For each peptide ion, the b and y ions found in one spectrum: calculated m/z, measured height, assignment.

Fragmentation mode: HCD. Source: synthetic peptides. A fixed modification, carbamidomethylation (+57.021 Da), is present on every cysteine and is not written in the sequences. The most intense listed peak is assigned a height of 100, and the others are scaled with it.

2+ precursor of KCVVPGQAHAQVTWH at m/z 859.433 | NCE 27
156.077;40% y1
289.133;8% b2
342.156;16% y2
388.201;20% b3
443.204;15% y3
487.270;67% b4
542.272;6% y4
584.323;2% b5
588.801;3% b11^2
616.302;19% y11^2
638.335;5% b12^2
641.344;2% b6
665.836;4% y12^2
670.331;4% y5
688.859;8% b13^2
715.370;3% y13^2
741.368;8% y6
769.403;3% b7
781.898;16% b14^2
795.386;15% y14^2
840.440;5% b8
878.427;7% y7
949.464;8% y8
977.499;4% b9
1048.536;6% b10
1077.522;4% y9
1134.544;5% y10
1176.594;4% b11
1231.597;100% y11
1275.663;9% b12
1330.665;7% y12
1376.710;4% b13
1429.734;2% y13
1562.790;2% b14

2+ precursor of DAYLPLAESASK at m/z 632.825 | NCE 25
187.071;6% b2
350.135;87% b3
392.214;2% y4
401.719;22% y8^2
458.261;7% y9^2
463.219;15% b4
521.257;2% y5
539.793;1% y10^2
592.294;3% y6
705.378;2% y7
802.430;100% y8
915.515;13% y9
1078.578;4% y10

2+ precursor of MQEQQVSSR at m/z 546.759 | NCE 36
175.119;15% y1
260.106;31% b2
262.151;10% y2
349.183;36% y3
389.149;10% b3
448.251;27% y4
576.310;32% y5
704.369;39% y6
833.411;100% y7
961.470;14% y8

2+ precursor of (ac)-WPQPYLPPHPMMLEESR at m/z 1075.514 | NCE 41
175.119;22% y1
262.151;22% y2
326.150;6% b2
496.731;4% y8^2
520.236;5% y4
565.260;9% y9^2
633.320;8% y5
662.313;24% y11^2
764.361;12% y6
895.401;11% y7
992.454;94% y8
1129.513;19% y9
1226.566;29% y10
1323.618;100% y11
1436.703;7% y12
1599.766;4% y13
1696.819;14% y14

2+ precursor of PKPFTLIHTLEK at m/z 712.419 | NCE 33
147.113;18% y1
226.155;56% b2
276.155;4% y2
323.208;2% b3
389.239;4% y3
490.287;12% y4
551.319;6% y9^2
599.845;42% y10^2
627.346;34% y5
639.366;2% b11^2
663.893;10% y11^2
740.430;15% y6
853.514;11% y7
954.562;24% y8
1035.599;3% b9
1101.630;15% y9
1198.683;100% y10

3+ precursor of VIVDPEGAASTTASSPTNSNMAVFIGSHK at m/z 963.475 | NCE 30
147.113;5% y1
213.160;100% b2
284.172;10% y2
312.228;8% b3
371.204;6% y3
427.255;17% b4
428.225;36% y4
541.309;17% y5
595.803;1% y11^2
688.378;53% y6
703.348;2% y13^2
751.875;21% y14^2
781.409;5% b8
787.446;20% y7
795.391;7% y15^2
852.446;6% b9
858.483;23% y8
975.473;2% y19^2
989.524;12% y9
1018.989;5% y20^2
1054.507;5% y21^2
1103.567;9% y10
1118.537;8% y23^2
1190.599;10% y11
1231.584;37% y25^2
1289.098;5% y26^2
1304.642;9% y12
1338.632;2% y27^2
1405.689;3% y13
1502.742;33% y14
1589.774;8% y15
1676.806;8% y16
1747.843;2% y17
1848.891;2% y18

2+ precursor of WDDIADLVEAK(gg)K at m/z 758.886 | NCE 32
147.113;9% y1
302.114;20% b2
389.251;27% y2
417.140;68% b3
460.288;33% y3
530.225;11% b4
589.330;42% y4
601.262;3% b5
688.399;39% y5
716.289;7% b6
801.483;33% y6
829.373;3% b7
916.510;56% y7
987.547;100% y8
1100.631;22% y9
1215.658;30% y10
1330.685;22% y11

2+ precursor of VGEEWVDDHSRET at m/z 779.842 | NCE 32
157.097;22% b2
286.140;27% b3
405.209;7% y3
415.182;26% b4
430.181;5% y7^2
479.715;6% y8^2
492.241;29% y4
572.755;23% y9^2
601.262;19% b5
629.300;57% y5
637.276;10% y10^2
655.792;8% b11^2
700.330;5% b6
701.797;9% y11^2
720.313;10% b12^2
730.308;34% y12^2
744.327;39% y6
815.357;4% b7
859.354;100% y7
958.422;92% y8
1144.502;54% y9
1273.544;17% y10
1402.587;4% y11
1459.608;6% y12

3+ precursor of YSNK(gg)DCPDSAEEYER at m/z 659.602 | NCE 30
175.119;22% y1
251.103;21% b2
304.162;12% y2
361.659;7% b5^2
365.146;3% b3
398.677;3% y6^2
441.674;4% b6^2
467.225;36% y3
547.714;6% b8^2
548.233;50% y9^2
591.230;7% b9^2
596.267;63% y4
607.283;12% b4
628.248;8% y10^2
722.310;17% b5
725.310;98% y5
796.347;61% y6
806.831;8% y12^2
837.323;2% b13^2
863.852;8% y13^2
882.341;37% b6
883.379;100% y7
907.368;8% y14^2
998.406;39% y8
1094.421;4% b8
1095.459;58% y9
1255.490;10% y10
1370.516;7% y11

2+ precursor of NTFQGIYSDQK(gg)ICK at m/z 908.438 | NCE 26
147.113;5% y1
216.098;24% b2
307.143;24% y2
363.166;12% b3
420.228;11% y3
491.225;15% b4
548.246;18% b5
661.330;22% b6
662.365;8% y4
663.330;3% y10^2
727.359;13% y11^2
790.424;11% y5
800.893;46% y12^2
824.394;9% b7
851.417;18% y13^2
905.451;12% y6
911.426;3% b8
992.483;49% y7
1026.453;4% b9
1155.546;100% y8
1268.630;17% y9
1325.652;74% y10
1396.649;4% b11
1453.710;17% y11
1509.733;8% b12
1600.779;3% y12